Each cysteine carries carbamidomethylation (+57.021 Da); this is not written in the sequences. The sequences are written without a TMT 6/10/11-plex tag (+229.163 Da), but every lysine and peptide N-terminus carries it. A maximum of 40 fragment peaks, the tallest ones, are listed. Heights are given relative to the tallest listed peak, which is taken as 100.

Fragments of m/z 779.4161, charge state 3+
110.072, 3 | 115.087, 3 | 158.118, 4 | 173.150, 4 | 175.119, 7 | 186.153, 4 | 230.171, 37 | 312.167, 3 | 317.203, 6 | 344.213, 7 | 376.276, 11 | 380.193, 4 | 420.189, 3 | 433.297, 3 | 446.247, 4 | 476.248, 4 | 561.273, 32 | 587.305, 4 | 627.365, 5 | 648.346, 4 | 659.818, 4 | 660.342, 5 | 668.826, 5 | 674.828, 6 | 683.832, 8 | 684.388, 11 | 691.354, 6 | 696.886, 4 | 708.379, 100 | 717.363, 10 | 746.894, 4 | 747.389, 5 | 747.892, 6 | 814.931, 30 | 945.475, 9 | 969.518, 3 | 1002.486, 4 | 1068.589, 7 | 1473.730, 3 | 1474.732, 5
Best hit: SEDVGVEGPKGDPGPQGPR 0.99
Monoisotopic mass: 2335.2174 Da
Intensity explained: 67%
Source protein: Collagen alpha-1(I) chain (Col1a1, P11087)
Protein positions: 95-113
Taxon: Mus musculus
Specificity: one end was not made by the enzyme
Peak labels:
175.119	y(1)
230.171	whole tag
312.167	y(3)-NH3
317.203	b(1)
380.193	internal PGPQ
446.247	b(2)
561.273	b(3)
627.365	internal PKGD
660.342	b(4)
691.354	y(7)-NH3
708.379	y(7)
717.363	b(5)
814.931	b(12)++
945.475	b(7)

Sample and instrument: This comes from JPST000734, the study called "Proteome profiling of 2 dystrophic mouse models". The analysed material came from Mus musculus. Digestion protease: trypsin. Data were collected with HCD fragmentation on Q Exactive.